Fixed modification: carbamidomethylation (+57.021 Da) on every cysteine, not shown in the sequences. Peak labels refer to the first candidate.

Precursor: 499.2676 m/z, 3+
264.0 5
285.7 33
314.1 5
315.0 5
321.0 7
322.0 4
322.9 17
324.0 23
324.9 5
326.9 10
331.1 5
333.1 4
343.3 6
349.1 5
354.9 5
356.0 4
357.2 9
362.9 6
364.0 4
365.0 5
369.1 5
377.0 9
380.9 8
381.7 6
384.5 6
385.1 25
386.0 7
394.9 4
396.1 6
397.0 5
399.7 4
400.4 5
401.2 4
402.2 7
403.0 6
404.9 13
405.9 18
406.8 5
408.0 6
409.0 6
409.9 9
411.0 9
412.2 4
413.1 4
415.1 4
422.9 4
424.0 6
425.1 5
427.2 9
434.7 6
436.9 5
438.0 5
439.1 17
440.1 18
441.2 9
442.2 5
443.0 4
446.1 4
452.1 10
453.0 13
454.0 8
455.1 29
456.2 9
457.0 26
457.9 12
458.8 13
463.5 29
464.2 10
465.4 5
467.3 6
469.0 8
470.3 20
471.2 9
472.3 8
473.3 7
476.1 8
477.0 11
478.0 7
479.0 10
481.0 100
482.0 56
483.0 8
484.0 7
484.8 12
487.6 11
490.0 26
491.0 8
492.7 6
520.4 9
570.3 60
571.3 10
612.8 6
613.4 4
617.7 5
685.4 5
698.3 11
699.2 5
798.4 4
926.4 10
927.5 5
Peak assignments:
402.2,y3 +LNR
570.3,y5 +PA
685.4,y6 +D
798.4,y7 +L
399.7,y7(2+)
520.4,y9(2+) +LQ
612.8,y11(2+) +NA
698.3,b7
369.1,b4-NH3
440.1,b5-NH3
285.7,y5(2+) or b6(2+)
464.2,y8(2+) or b9(2+)
926.4,y8 or b9
571.3,y5 isotope
699.2,b7 isotope
Rank 1: N[Deamidated]GVNALQLDPALNR
Estimated confidence: 0.75
Alternatives: NGVN[Deamidated]ALQLDPALNR [0.10]; NGVNALQ[Deamidated]LDPALNR [0.10]
Positional isomers that this scan does not fully resolve.
Protein match: WD repeat-containing protein 48 (Wdr48, Q8BH57); Residues: 31-44; Measured neutral mass: 1494.781 Da

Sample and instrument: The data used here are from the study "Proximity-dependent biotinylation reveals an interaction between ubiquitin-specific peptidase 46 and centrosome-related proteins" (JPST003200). The specimen is from Mus musculus. Experimental condition: strain: Neuro2a; material: cells; treatment: biotin; extract: streptavidin pull-down, SDS-PAGE gel slice, in-gel trypsin digest; method: nanoLC C18, LTQ-Orbitrap Velos Pro, data-dependent CID. Proteins were proteolysed with trypsin. Fragment masses are of low resolution, good to about 0.5 m/z.